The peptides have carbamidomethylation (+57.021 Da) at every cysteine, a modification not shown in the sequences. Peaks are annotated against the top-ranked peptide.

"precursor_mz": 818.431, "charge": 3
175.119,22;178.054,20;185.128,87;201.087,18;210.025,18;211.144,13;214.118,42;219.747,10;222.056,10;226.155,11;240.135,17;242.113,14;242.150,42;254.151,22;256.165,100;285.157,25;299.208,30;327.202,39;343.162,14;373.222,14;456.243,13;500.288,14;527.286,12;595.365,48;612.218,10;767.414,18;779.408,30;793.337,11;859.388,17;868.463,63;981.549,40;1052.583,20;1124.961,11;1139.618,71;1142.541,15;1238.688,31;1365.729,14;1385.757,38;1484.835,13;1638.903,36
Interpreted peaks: 175.119 -> y1 +R | 595.365 -> y5 | 767.414 -> y7 +GD | 868.463 -> y8 +T | 981.549 -> y9 +I | 1052.583 -> y10 +A | 1139.618 -> y11 +S | 1238.688 -> y12 +V | 1385.757 -> y13 +F | 1484.835 -> y14 +V | 1638.903 -> y16 +PG | 185.128 -> b2 +LA | 256.165 -> b3 +A | 327.202 -> b4 +A | 527.286 -> b6 +AE | 299.208 -> a4 | 201.087 -> internal-AE | 214.118 -> internal-AAA | 242.113 -> internal-SPG | 254.151 -> internal-PGV | 285.157 -> internal-AAAA | 343.162 -> internal-AAAE | 500.288 -> internal-PGVFV
Best candidate: LAAAAENSSPGVFVSAITGDHAIVR, probability 99%
Modifications: none
Explained intensity: 75%
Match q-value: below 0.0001
Source protein: Pre-mRNA-processing factor 19 (LtaPh_2726100, A0A640KLK2)
Position in protein: 211-235
Species: Leishmania tarentolae
Neutral mass: 2452.271 Da

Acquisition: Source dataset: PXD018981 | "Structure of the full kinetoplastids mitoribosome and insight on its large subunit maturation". The study covers Leishmania tarentolae and Trypanosoma cruzi cruzi. Digested with trypsin. Instrument: Q Exactive, HCD.